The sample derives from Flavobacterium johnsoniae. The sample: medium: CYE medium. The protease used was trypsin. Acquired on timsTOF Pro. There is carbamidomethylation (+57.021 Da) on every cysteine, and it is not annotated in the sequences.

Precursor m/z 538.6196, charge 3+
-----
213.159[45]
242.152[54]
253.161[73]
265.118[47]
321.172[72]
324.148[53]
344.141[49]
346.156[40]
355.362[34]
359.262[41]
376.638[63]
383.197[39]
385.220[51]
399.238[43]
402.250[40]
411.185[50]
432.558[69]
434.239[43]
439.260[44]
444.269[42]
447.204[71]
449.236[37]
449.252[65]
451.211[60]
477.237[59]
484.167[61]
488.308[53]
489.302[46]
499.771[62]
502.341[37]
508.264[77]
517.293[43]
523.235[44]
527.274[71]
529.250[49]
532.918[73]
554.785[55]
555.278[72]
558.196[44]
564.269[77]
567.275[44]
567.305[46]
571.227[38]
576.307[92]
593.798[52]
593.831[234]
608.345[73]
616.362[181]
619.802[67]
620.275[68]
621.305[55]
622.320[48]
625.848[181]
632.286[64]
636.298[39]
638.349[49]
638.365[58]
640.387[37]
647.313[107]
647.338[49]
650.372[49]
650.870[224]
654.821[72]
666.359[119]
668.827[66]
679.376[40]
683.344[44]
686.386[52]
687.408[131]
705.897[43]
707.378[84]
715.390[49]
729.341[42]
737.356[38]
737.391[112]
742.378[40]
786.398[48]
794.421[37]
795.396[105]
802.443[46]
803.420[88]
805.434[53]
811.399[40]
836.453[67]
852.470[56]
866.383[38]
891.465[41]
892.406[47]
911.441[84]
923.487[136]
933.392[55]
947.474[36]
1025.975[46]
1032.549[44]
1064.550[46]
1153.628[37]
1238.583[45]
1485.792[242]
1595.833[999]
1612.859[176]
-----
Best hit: QGEIRVEDAQEVLK - very high, 99%
PTMs: none
Elemental formula: C68H116N20O25
Mass error: -3.1 ppm
Explained intensity: 19%
Observed mass: 1612.837 Da
Stretches of unproven order: G2-E3, R5-E7, V12-K14
Peak identities:
359.26: y_3
411.19: b_4-NH3
488.31: y_4
593.83: y_10^2
616.36: y_5
650.37: y_11^2
666.36: b_6-NH3
668.83: b_12-H2O^2
687.41: y_6
705.90: y_12-H2O^2
794.42: b_7-H2O
795.40: b_7-NH3
802.44: y_7
1238.58: b_11-NH3
1485.79: y_13